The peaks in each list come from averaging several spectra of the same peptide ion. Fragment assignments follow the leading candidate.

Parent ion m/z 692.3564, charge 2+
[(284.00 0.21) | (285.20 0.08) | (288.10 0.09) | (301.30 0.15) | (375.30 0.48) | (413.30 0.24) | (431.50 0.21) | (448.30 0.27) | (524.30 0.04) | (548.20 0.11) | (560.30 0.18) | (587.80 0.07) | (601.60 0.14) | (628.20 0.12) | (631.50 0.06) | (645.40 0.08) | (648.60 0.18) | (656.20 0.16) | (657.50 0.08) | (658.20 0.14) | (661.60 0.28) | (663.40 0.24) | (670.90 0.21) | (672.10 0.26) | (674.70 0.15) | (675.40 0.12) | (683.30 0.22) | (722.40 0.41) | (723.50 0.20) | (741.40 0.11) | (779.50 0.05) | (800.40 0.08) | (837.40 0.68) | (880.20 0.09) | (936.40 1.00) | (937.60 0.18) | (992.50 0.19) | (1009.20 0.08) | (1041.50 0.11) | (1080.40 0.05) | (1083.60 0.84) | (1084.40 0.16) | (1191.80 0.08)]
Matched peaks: 288.10 y2 +LR, 375.30 y3 +S, 722.40 y6 +YAL, 837.40 y7 +D, 936.40 y8 +V, 1083.60 y9 +F, 301.30 b2 +WN, 448.30 b3 +F, 284.00 b2-NH3, 645.40 b5-NH3, 992.50 b8-NH3, 683.30 prec-H2O++, 723.50 y6 M+1, 937.60 y8 M+1, 1084.40 y9 M+1
Suggested sequence: WNFVDYALSLR
Certainty: very strong
Other contenders: none found
Formula: C66H94N16O17
Calculated mass: 1382.6983 Da
Protein: Uncharacterized membrane protein C3H7.05c (SPBC3H7.05c, O74380)
Residues: 122-132
Protein's organism: Schizosaccharomyces pombe
Stretches of unproven order: W1-N2, Y6-L8, L10-R11

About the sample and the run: This sample is of Schizosaccharomyces pombe origin. Fragmentation technique: CID. Fragment masses are of low resolution, good to about 0.5 m/z.